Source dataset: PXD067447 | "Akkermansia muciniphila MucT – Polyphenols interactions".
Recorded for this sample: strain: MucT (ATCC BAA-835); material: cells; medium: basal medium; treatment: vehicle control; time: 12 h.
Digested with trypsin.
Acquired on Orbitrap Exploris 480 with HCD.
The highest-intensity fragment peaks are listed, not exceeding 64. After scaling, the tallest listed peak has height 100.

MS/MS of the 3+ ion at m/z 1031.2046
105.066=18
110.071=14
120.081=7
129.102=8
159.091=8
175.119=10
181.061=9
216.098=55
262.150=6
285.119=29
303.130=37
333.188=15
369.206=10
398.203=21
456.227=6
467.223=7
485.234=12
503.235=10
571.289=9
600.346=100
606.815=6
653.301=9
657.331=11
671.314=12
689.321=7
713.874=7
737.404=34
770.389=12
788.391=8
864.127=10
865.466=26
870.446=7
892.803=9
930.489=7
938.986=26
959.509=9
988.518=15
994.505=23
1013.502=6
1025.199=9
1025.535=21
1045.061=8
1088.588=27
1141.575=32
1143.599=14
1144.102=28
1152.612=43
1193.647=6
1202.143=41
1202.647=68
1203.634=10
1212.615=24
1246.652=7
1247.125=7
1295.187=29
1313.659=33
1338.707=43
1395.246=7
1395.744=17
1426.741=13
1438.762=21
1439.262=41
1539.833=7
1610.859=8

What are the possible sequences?
SQSLSWVQSLVHEALLTAFEQHPAVASR (firm, 99%)

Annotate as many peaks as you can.
y1 = 175.119, y2 = 262.150, y3 = 333.188, y6 = 600.346, y7 = 737.404, y7(2+) = 369.206, y8 = 865.466, y9 = 994.505, y10 = 1141.575, y10(2+) = 571.289, y11 = 1212.615, y11(2+) = 606.815, y12 = 1313.659, y12(2+) = 657.331, y13 = 1426.741, y13(2+) = 713.874, y14 = 1539.833, y15 = 1610.859, y16(2+) = 870.446, y17(2+) = 938.986, y18(2+) = 988.518, y19(2+) = 1045.061, y20(2+) = 1088.588, y21(2+) = 1152.612, y22(2+) = 1202.143, y23(2+) = 1295.187, y24(2+) = 1338.707, y25(2+) = 1395.246, y26(2+) = 1438.762, y26(3+) = 959.509, b2 = 216.098, b3 = 303.130, b6 = 689.321, b7 = 788.391, y21-H2O(2+) = 1143.599, y21-NH3(2+) = 1144.102, b3-H2O = 285.119, b4-H2O = 398.203, b5-H2O = 485.234, b6-H2O = 671.314, b7-H2O = 770.389, precursor-H2O(3+) = 1025.199, precursor-NH3(3+) = 1025.535, immonium H = 110.071, immonium F = 120.081, immonium W = 159.091, y22(2+) iso1 = 1202.647, y25(2+) iso1 = 1395.744, y26(2+) iso1 = 1439.262